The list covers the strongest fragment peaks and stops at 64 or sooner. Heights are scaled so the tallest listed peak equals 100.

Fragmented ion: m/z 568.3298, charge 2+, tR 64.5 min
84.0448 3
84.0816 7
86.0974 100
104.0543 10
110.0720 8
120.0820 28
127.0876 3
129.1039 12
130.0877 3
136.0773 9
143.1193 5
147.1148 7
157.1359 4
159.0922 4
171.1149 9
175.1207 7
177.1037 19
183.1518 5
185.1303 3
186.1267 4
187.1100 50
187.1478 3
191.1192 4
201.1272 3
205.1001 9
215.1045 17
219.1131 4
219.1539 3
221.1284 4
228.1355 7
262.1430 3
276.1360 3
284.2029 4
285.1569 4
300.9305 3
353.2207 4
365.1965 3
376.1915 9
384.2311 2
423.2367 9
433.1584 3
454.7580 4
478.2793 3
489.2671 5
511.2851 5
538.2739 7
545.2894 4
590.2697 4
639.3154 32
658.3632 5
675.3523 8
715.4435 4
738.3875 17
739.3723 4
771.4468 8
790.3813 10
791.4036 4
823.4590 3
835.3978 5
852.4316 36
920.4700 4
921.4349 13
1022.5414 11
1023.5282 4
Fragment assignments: y(1)+ = 175.1207 | y(4)+ = 545.2894 | y(5)+ = 658.3632 | y(6)+ = 771.4468 | y(7)++ = 454.7580 | b(3)+ = 228.1355 | b(4)+ = 365.1965 | b(5)+ = 478.2793 | Imm-L/I = 86.0974 | Imm-H = 110.0720 | Imm-W = 159.0922
Best match: GGLHLLPWSR
ID confidence: uncertain

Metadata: Organism: Homo sapiens. Conditions of this sample: strain: HK-2; material: cells. The digestion used trypsin. Run on Q Exactive, fragmented with HCD.